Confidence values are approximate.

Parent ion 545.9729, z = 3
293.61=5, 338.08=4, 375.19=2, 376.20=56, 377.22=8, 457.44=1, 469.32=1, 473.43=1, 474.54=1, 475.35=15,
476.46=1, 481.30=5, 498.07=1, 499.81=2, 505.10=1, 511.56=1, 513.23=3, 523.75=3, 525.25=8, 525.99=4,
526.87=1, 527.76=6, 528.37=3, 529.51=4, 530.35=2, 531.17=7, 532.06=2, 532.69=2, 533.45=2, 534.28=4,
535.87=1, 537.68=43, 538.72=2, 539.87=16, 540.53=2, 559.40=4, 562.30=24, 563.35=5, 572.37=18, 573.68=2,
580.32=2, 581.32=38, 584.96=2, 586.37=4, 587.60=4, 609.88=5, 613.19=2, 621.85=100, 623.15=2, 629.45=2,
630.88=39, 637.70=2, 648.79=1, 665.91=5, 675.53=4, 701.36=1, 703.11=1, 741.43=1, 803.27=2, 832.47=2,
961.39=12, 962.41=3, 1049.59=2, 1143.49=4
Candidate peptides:
  (tmt)-LAGDDMEISVK(tmt): 0.99
PTMs: a TMT 6/10/11-plex tag on the N-terminus and a TMT 6/10/11-plex tag on K11
Explained intensity: 77%
Backbone bonds with an ion: 6 of 10
Taxon: Mus musculus
Residues the ladder does not order: L1-D4, M6-E7
Labelled peaks:
376.20	y1
377.22	y1 isotope
475.35	y2
476.46	y2 isotope
481.30	b7^2
537.68	b8^2
539.87	parent-18^3
562.30	y3
563.35	y3 isotope
572.37	b9-18^2
581.32	b9^2
586.37	b4
621.85	b10-18^2
630.88	b10^2
675.53	y4
701.36	b5
961.39	b7
962.41	b7 isotope
1143.49	b9-18

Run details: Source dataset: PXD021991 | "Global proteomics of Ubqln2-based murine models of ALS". Organisms in this study: Homo sapiens and Mus musculus. The sample: material: hippocampus; tmt channels: Ubqln2 knockout and wild type littermates mixed; method: TMT10-plex SPS-MS3, Orbitrap Fusion; fraction: 3. The peptides result from digestion with trypsin. Precursor fragmentation: CID. Fragment tolerance: 0.5 m/z.